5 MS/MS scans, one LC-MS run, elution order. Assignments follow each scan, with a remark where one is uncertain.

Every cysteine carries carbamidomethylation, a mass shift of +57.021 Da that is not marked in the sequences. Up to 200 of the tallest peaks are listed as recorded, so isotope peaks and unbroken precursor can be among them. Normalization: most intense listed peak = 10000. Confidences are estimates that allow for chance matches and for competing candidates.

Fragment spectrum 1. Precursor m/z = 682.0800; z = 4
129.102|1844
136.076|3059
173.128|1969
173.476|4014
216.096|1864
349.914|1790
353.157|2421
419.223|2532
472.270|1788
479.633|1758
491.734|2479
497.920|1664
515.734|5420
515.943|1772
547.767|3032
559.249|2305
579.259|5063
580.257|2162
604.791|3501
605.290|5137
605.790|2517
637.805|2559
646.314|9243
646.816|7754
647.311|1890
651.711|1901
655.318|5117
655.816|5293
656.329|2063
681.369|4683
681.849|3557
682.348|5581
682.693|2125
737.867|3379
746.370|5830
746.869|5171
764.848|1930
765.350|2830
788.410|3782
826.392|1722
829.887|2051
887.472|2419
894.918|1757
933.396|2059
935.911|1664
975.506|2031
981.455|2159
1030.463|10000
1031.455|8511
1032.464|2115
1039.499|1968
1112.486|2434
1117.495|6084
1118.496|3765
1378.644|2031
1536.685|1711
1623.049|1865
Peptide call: TNHIGHTGYLNTVTVSPD[Dehydrated]GSLCASGGK (0.35); other (0.65)
Ions assigned:
129.102 y(1)-H2O
136.076 imm Y
216.096 b(2)
353.157 b(3)
419.223 y(5)
515.734 y(11)(2+)
547.767 b(10)(2+)
559.249 y(12)(2+)
579.259 y(6)
580.257 y(6) iso1
604.791 b(11)(2+)
605.290 b(11)(2+) iso1
605.790 b(11)(2+) iso2
646.314 b(12)-H2O(2+)
646.816 b(12)-H2O(2+) iso1
647.311 b(12)-H2O(2+) iso2
655.318 b(12)(2+)
655.816 b(12)(2+) iso1
746.370 b(14)-H2O(2+)
746.869 b(14)-H2O(2+) iso1
933.396 y(10)
981.455 b(9)
1030.463 y(11)
1117.495 y(12)
1118.496 y(12) iso1

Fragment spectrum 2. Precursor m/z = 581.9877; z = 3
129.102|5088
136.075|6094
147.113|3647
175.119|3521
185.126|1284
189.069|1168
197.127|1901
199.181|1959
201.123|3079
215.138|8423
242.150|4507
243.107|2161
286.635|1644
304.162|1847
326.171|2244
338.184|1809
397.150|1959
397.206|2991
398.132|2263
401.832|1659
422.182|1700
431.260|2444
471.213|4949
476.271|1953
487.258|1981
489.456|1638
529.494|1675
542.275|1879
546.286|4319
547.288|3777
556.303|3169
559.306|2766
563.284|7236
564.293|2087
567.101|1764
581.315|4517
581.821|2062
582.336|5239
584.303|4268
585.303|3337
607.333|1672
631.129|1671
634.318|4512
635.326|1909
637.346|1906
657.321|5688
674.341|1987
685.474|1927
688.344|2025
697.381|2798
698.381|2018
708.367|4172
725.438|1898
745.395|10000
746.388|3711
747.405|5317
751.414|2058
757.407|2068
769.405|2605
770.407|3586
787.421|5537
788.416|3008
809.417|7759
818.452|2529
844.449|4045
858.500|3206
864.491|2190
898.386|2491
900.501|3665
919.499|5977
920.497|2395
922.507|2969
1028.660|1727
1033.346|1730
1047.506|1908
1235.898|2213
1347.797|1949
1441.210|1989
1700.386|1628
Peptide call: DIKETTVLVAQN[Deamidated]GNIK (0.98)
Molecular formula: C75H130N20O27
Species: Mus musculus
Ions assigned:
129.102 y(1)-H2O
147.113 y(1)
201.123 a(2)
431.260 y(4)
546.286 y(5)
657.321 y(6)-NH3
674.341 y(6)
688.344 b(6)
745.395 y(7)
769.405 b(7)-H2O
787.421 b(7)
844.449 y(8)
900.501 b(8)

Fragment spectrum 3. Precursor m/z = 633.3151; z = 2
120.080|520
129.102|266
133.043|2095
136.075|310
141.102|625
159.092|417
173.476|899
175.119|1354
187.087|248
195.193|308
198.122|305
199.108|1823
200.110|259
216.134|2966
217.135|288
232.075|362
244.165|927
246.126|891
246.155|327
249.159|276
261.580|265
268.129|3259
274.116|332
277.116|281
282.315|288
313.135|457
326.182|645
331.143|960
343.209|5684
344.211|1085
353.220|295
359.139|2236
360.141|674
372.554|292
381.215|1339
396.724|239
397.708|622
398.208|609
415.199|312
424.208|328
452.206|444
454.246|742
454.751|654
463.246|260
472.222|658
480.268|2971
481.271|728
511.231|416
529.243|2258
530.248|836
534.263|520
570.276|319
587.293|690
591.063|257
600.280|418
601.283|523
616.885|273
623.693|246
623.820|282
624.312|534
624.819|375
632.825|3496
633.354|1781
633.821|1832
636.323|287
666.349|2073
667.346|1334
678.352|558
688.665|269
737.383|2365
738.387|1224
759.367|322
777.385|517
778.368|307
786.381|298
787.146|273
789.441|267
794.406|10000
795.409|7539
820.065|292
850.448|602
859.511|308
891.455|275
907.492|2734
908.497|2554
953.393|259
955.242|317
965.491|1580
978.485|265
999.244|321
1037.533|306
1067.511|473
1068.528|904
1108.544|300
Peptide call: [Formyl]-VACIGAWHPAR (0.90)
Molecular formula: C56H84N18O14S
Ions assigned:
133.043 imm C(cam)
159.092 imm W
175.119 y(1)
199.108 b(2)
200.110 b(2) iso1
232.075 internal-AC
246.155 y(2)
326.182 y(3)-NH3
331.143 a(3)
343.209 y(3)
344.211 y(3) iso1
359.139 b(3)
360.141 b(3) iso1
397.708 y(7)(2+)
398.208 y(7)(2+) iso1
452.206 internal-GAWH
454.246 y(8)(2+)
454.751 y(8)(2+) iso1
463.246 y(4)-NH3
472.222 b(4)
480.268 y(4)
481.271 y(4) iso1
511.231 b(5)-H2O
529.243 b(5)
530.248 b(5) iso1
534.263 y(9)(2+)
600.280 b(6)
624.312 precursor-H2O(2+)
624.819 precursor-H2O(2+) iso1
666.349 y(5)
667.346 y(5) iso1
737.383 y(6)
738.387 y(6) iso1
777.385 y(7)-NH3
794.406 y(7)
795.409 y(7) iso1
907.492 y(8)
908.497 y(8) iso1
1067.511 y(9)

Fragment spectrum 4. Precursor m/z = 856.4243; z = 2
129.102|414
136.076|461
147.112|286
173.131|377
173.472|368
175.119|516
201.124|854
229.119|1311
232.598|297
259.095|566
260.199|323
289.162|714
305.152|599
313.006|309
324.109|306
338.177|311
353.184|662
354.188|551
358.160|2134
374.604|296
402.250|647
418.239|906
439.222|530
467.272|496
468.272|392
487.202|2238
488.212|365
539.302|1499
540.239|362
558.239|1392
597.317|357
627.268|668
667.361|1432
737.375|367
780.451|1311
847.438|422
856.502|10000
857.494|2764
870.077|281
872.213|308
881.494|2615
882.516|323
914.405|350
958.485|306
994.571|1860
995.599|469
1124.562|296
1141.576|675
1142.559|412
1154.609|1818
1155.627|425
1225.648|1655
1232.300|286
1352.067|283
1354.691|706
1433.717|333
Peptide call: [Formyl]-SIEEACLTLQHLNR (0.85); other (0.15)
Molecular formula: C71H118N22O25S
Species: Mus musculus
Ions assigned:
175.119 y(1)
201.124 a(2)
229.119 b(2)
289.162 y(2)
358.160 b(3)
402.250 y(3)
487.202 b(4)
539.302 y(4)
540.239 b(5)-H2O
558.239 b(5)
667.361 y(5)
780.451 y(6)
881.494 y(7)
914.405 b(8)-H2O
994.571 y(8)
1154.609 y(9)
1225.648 y(10)
1354.691 y(11)

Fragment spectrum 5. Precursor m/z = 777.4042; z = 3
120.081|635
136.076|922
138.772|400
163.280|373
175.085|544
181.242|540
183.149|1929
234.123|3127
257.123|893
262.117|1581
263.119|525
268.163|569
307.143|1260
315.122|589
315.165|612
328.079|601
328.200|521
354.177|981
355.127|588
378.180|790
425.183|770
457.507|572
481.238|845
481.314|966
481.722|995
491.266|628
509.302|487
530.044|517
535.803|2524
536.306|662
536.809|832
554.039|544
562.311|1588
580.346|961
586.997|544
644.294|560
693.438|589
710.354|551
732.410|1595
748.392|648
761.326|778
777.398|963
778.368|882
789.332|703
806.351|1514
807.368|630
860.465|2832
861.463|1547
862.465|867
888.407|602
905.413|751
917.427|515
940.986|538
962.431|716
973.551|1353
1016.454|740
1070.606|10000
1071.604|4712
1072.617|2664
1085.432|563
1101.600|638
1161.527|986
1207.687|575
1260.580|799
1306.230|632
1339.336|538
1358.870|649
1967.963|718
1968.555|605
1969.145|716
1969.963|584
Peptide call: NFYGGN[Ammonia-loss]GIVGAQVPLGAGIALACK (0.70); other (0.30)
Ions assigned:
120.081 imm F
136.076 imm Y
234.123 a(2)
257.123 internal-GAQ
262.117 b(2)
263.119 b(2) iso1
268.163 internal-PLG
307.143 y(2)
378.180 y(3)
425.183 b(3)
491.266 y(4)
535.803 y(11)(2+)
536.306 y(11)(2+) iso1
536.809 y(11)(2+) iso2
562.311 y(5)
732.410 y(7)
777.398 precursor(3+)
789.332 b(8)-NH3
806.351 b(8)
860.465 y(9)
861.463 y(9) iso1
862.465 y(9) iso2
905.413 b(9)
962.431 b(10)
973.551 y(10)
1016.454 b(11)-NH3
1070.606 y(11)
1071.604 y(11) iso1
1072.617 y(11) iso2
1161.527 b(12)
1260.580 b(13)

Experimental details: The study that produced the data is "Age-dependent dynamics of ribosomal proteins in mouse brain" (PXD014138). Sample source (organism): Mus musculus. The digest was prepared with trypsin. Measurements were performed with Orbitrap Fusion as the instrument.